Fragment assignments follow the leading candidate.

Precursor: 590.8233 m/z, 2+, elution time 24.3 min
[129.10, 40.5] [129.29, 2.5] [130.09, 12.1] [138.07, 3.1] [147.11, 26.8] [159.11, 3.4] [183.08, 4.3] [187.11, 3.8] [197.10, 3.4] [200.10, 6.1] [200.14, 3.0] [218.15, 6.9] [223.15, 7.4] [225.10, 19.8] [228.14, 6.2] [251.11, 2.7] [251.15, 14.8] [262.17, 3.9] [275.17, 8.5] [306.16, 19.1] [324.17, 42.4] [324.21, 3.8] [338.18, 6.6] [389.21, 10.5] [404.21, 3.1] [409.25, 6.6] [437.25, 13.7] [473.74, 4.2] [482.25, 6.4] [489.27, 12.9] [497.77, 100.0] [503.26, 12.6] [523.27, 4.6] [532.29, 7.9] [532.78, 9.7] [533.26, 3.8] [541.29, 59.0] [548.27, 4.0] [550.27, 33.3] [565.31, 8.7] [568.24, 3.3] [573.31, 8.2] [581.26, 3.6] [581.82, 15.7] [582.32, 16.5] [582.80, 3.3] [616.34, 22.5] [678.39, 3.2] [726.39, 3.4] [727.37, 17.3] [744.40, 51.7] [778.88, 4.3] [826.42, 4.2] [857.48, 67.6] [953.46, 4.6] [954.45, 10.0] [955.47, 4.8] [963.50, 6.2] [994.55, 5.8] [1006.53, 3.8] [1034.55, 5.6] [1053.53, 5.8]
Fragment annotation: y1+ +K at 147.11, y2+ +A at 218.15, y3+ +G at 275.17, y4+ +N at 389.21, y5+ +N at 503.26, y6+ +L at 616.34, y7+ +Q at 744.40, y8+ +L at 857.48, y9+ +H at 994.55, y9++ at 497.77, y10++ +S at 541.29, b2+ +VS at 187.11, b3+ +H at 324.17, b4+ +L at 437.25, b5+ +Q at 565.31, b6+ +L at 678.39, b9+ +NNG at 963.50, b9++ at 482.25, b10+ +A at 1034.55, y1-H2O+ at 129.10, y1-NH3+ at 130.09, y7-NH3+ at 727.37, y9-NH3++ at 489.27, y10-H2O++ at 532.29, y10-NH3++ at 532.78, b3-H2O+ at 306.16, b9-NH3++ at 473.74, a2+ at 159.11, a4+ at 409.25, a10+ at 1006.53, prec-H2O++ at 581.82, int(SH-CO) at 197.10, int(HL-CO) at 223.15, int(SH) at 225.10, int(LN) at 228.14, int(HL) at 251.15, int(SHL) at 338.18, prec-H2O++ M+1 at 582.32
Possible identities:
#1 VSHLQLNNGAK [secure, 99%]
Formula: C50H85N17O16; Calculated monoisotopic mass: 1179.6360 Da; Error: -3.4 ppm; Matched intensity: 84%; Backbone bonds with an ion: 10 of 10; Source protein: aldose reductase (Akr1b1, G3HH30); Protein positions: 2-12; Species: Cricetulus griseus; Measured neutral mass: 1179.632 Da

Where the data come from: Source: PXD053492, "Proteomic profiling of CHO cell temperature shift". The sample analysed here came from Cricetulus griseus. Conditions of this sample: strain: CHO-K1 (monoclonal antibody producing); material: cells; medium: SFM-II; treatment: 37 °C (no shift). enzyme=trypsin. For these measurements the instrument was Orbitrap Eclipse and fragmentation was done by HCD.